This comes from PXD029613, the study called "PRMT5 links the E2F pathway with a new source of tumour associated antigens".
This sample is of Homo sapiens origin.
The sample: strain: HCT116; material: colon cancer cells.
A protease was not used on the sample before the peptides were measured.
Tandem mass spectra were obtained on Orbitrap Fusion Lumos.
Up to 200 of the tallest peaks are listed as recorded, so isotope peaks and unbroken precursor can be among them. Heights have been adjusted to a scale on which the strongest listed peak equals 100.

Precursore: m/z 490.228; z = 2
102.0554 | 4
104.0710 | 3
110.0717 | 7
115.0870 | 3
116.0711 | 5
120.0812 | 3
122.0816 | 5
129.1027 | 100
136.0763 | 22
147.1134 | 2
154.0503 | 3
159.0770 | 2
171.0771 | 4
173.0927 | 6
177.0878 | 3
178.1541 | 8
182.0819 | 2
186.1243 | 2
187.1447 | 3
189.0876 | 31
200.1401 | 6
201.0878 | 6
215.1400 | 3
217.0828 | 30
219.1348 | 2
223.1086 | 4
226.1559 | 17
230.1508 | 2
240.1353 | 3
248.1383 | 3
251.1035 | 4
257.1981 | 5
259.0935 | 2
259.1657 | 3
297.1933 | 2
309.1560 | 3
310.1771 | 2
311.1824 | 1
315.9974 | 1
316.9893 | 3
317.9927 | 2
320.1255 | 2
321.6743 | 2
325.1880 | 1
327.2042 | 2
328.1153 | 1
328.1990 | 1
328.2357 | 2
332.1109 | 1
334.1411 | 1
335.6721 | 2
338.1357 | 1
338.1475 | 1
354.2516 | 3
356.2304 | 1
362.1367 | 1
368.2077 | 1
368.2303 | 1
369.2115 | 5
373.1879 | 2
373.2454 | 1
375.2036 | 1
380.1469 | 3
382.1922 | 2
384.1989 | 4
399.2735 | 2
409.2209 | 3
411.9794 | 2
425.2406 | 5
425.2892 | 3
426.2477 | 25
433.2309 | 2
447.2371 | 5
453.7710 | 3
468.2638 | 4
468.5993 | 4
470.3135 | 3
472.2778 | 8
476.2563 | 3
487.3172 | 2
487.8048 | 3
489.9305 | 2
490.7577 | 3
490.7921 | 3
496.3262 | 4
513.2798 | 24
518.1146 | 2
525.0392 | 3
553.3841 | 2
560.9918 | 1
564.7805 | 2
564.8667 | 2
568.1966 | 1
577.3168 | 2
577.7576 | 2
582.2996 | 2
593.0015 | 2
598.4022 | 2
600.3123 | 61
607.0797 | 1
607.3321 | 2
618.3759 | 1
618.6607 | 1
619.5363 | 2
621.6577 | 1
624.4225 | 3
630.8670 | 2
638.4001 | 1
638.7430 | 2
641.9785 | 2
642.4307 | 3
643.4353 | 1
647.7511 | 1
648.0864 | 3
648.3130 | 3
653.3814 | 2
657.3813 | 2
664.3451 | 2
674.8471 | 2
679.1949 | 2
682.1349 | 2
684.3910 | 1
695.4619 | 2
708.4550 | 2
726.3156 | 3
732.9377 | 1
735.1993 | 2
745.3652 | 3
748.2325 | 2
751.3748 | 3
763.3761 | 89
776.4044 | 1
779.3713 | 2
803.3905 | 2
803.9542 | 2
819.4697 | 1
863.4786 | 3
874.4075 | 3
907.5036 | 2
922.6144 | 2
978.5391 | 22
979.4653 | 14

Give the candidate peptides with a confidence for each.
SEYSSPGRP [99%]

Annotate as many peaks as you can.
116.0711 y1, 426.2477 y4, 513.2798 y5, 600.3123 y6, 763.3761 y7, 382.1922 y7^2, 217.0828 b2, 380.1469 b3, 311.1824 y3-H2O, 409.2209 y4-NH3, 248.1383 y5-H2O^2, 582.2996 y6-H2O, 745.3652 y7-H2O, 373.1879 y7-H2O^2, 874.4075 y8-H2O, 362.1367 b3-H2O, 189.0876 a2, 223.1086 internal YS-CO, 251.1035 internal YS, 320.1255 internal YSS-H2O, 338.1357 internal YSS, 102.0554 imm. E, 136.0763 imm. Y

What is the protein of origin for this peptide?
E3 ubiquitin-protein ligase SMURF2 (SMURF2, Q9HAU4), residues 193 to 201.

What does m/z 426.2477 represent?
The peak at m/z 426.2477 is the ion y4, which here means the last 4 residues (PGRP), charge 1+.